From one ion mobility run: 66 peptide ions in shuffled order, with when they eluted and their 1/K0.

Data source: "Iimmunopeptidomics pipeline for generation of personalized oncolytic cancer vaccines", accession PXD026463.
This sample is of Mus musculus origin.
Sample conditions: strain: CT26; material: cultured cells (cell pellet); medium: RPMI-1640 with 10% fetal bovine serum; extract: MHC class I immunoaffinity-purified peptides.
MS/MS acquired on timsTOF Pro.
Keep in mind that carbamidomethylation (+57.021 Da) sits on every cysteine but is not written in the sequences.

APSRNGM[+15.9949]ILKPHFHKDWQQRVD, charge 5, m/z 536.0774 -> 1/K0 0.849, RT 12.0 min
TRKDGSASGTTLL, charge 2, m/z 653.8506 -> 1/K0 0.997, RT 11.2 min
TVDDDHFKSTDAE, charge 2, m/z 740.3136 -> 1/K0 1.019, RT 10.2 min
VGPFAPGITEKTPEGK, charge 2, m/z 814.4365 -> 1/K0 1.149, RT 15.7 min
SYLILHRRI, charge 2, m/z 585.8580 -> 1/K0 0.968, RT 13.1 min
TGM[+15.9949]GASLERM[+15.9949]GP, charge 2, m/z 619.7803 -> 1/K0 0.934, RT 10.4 min
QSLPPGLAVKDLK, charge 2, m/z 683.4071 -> 1/K0 1.053, RT 16.8 min
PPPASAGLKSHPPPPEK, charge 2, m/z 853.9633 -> 1/K0 1.189, RT 14.1 min
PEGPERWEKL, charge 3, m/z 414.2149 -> 1/K0 0.762, RT 14.4 min
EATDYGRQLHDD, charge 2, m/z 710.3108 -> 1/K0 1.010, RT 11.3 min
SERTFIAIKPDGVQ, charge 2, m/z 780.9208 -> 1/K0 1.060, RT 17.4 min
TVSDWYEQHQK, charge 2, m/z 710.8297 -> 1/K0 1.044, RT 12.3 min
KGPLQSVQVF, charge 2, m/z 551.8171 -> 1/K0 0.918, RT 20.8 min
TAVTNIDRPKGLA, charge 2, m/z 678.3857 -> 1/K0 1.022, RT 13.5 min
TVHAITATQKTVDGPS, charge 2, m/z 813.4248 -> 1/K0 1.102, RT 11.5 min
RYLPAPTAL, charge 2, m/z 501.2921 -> 1/K0 0.840, RT 19.5 min
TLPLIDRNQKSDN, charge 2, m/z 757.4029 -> 1/K0 1.076, RT 13.7 min
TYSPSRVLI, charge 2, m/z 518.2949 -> 1/K0 0.885, RT 17.9 min
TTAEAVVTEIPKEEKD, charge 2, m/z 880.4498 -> 1/K0 1.198, RT 16.0 min
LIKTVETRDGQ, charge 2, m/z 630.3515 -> 1/K0 0.980, RT 15.0 min
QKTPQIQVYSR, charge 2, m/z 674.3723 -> 1/K0 1.001, RT 13.2 min
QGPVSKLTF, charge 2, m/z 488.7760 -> 1/K0 0.841, RT 17.6 min
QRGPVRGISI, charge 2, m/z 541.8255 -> 1/K0 0.908, RT 12.9 min
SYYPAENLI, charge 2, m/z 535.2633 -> 1/K0 0.896, RT 24.8 min
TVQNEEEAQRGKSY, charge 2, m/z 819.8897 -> 1/K0 1.091, RT 9.0 min
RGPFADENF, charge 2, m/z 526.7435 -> 1/K0 0.853, RT 17.7 min
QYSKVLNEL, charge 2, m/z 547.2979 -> 1/K0 0.902, RT 17.8 min
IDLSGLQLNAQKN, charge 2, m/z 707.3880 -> 1/K0 1.022, RT 21.2 min
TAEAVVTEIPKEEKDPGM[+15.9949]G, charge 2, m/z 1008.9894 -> 1/K0 1.250, RT 15.5 min
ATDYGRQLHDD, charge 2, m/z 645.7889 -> 1/K0 0.987, RT 11.3 min
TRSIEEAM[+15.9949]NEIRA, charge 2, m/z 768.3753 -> 1/K0 1.048, RT 13.0 min
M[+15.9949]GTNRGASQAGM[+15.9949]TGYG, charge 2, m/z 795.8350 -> 1/K0 1.048, RT 9.1 min
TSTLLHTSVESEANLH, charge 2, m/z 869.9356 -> 1/K0 1.150, RT 16.0 min
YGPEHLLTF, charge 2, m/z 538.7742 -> 1/K0 0.879, RT 23.3 min
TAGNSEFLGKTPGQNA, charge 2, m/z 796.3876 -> 1/K0 1.065, RT 14.3 min
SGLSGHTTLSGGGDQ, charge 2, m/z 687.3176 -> 1/K0 0.991, RT 11.4 min
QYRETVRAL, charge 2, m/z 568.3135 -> 1/K0 0.925, RT 10.8 min
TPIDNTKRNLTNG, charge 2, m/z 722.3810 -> 1/K0 1.033, RT 10.7 min
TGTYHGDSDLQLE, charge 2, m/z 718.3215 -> 1/K0 0.990, RT 15.7 min
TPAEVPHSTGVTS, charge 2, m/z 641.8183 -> 1/K0 0.974, RT 12.2 min
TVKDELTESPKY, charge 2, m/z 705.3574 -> 1/K0 1.024, RT 13.6 min
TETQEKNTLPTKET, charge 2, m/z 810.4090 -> 1/K0 1.080, RT 9.5 min
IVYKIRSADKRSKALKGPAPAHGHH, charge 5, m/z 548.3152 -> 1/K0 0.870, RT 3.5 min
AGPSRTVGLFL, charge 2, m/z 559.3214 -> 1/K0 0.890, RT 22.6 min
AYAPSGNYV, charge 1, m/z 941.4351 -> 1/K0 0.797, RT 16.2 min
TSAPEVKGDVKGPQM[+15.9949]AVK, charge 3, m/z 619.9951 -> 1/K0 0.954, RT 10.0 min
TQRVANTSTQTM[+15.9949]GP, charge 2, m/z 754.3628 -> 1/K0 1.047, RT 9.6 min
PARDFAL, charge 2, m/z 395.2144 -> 1/K0 0.774, RT 16.3 min
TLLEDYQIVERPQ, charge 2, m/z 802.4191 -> 1/K0 1.093, RT 22.0 min
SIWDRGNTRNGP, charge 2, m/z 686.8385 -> 1/K0 0.982, RT 12.6 min
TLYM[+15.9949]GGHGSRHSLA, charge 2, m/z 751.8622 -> 1/K0 1.078, RT 9.1 min
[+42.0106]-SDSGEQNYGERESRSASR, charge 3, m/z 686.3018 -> 1/K0 0.936, RT 9.4 min
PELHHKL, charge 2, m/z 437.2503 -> 1/K0 0.811, RT 9.8 min
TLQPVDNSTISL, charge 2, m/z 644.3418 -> 1/K0 0.963, RT 23.5 min
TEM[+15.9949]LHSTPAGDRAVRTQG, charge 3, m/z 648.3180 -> 1/K0 0.940, RT 9.6 min
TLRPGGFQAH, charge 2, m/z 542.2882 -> 1/K0 0.900, RT 10.3 min
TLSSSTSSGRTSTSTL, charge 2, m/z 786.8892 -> 1/K0 1.088, RT 11.5 min
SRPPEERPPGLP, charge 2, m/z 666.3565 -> 1/K0 0.962, RT 13.3 min
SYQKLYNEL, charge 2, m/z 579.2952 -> 1/K0 0.928, RT 17.6 min
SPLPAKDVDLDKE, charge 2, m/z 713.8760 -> 1/K0 1.018, RT 14.3 min
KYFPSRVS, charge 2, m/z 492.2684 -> 1/K0 0.824, RT 15.8 min
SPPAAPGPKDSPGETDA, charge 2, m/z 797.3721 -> 1/K0 1.069, RT 11.7 min
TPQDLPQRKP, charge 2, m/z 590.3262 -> 1/K0 0.939, RT 9.6 min
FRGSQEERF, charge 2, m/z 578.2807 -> 1/K0 0.906, RT 12.4 min
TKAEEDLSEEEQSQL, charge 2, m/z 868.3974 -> 1/K0 1.098, RT 16.1 min
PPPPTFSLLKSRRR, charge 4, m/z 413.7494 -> 1/K0 0.774, RT 14.6 min